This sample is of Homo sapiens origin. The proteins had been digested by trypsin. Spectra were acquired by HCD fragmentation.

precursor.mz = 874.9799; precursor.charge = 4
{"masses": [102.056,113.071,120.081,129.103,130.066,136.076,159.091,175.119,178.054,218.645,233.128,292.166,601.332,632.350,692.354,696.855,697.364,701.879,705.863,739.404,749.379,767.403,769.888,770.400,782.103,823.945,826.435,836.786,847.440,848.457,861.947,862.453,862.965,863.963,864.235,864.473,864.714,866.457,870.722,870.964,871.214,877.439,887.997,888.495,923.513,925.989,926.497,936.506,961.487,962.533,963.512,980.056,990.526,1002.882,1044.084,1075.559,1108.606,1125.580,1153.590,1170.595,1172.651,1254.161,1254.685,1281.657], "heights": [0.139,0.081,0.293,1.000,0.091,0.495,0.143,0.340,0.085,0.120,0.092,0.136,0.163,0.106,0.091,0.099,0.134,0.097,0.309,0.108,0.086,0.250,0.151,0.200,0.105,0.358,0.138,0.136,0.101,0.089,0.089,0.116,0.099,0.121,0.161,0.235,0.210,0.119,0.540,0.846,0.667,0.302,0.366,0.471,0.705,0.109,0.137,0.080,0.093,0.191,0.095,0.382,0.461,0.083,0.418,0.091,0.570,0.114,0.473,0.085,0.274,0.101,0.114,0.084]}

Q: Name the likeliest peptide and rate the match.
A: GMFRTVGQLYKEQLAKLMATLRNTNPNFVR
How sure: 99%

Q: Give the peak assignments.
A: 102.056 -> E immonium, 120.081 -> F immonium, 136.076 -> Y immonium, 175.119 -> y1, 292.166 -> int YK, 632.350 -> y5, 692.354 -> b6, 696.855 -> b12-H2O++, 697.364 -> b12-NH3++, 701.879 -> y12++, 705.863 -> b12++, 739.404 -> y19+++, 749.379 -> b7, 767.403 -> y13++, 769.888 -> b13++, 782.103 -> y20+++, 823.945 -> y14++, 826.435 -> b14++, 847.440 -> y7, 861.947 -> b15++, 862.453 -> b15++ isotope, 870.722 -> precursor-NH3++++, 877.439 -> b8, 887.997 -> y15++, 888.495 -> y15++ isotope, 923.513 -> y16++, 925.989 -> b16++, 926.497 -> b16++ isotope, 961.487 -> y8, 980.056 -> y17++, 990.526 -> b9, 1044.084 -> y18++, 1108.606 -> y19++, 1125.580 -> b20-NH3++, 1153.590 -> b10, 1172.651 -> y20++, 1254.161 -> y21++, 1281.657 -> b11

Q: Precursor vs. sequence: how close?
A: Calculated m/z: 874.9722; error: +8.9 ppm.

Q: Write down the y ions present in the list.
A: y1, y5, y7, y8, y12, y13, y14, y15, y16, y17, y18, y19, y20 and y21.

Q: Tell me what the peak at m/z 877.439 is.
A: The peak at m/z 877.439 belongs to b8, i.e. the first 8 residues (GMFRTVGQ), charge 1+.